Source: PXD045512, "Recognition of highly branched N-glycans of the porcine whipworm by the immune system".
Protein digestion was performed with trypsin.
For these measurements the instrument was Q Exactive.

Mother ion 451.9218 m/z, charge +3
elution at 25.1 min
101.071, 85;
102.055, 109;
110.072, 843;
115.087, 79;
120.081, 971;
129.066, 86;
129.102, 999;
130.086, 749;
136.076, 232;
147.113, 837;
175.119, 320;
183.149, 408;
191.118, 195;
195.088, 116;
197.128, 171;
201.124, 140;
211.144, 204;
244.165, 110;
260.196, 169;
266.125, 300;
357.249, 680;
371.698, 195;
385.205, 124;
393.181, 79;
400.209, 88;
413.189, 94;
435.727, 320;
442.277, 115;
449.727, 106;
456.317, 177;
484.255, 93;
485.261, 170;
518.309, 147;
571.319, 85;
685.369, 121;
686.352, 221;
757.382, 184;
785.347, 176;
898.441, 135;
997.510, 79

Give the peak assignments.
101.071 -> a2, 102.055 -> immonium E, 110.072 -> immonium H, 120.081 -> immonium F, 129.066 -> b2, 129.102 -> y1-H2O, 130.086 -> y1-NH3, 147.113 -> y1, 183.149 -> int PI-CO, 195.088 -> int GH, 197.128 -> int VP, 211.144 -> int PI, 260.196 -> y2, 266.125 -> b3, 357.249 -> y3, 393.181 -> b7++, 413.189 -> b4, 449.727 -> b8++, 456.317 -> y4, 898.441 -> b8, 997.510 -> b9

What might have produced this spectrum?
1. AGHFKN(deam)EIVPIK 95%

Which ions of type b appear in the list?
b2, b3, b4, b7, b8 and b9.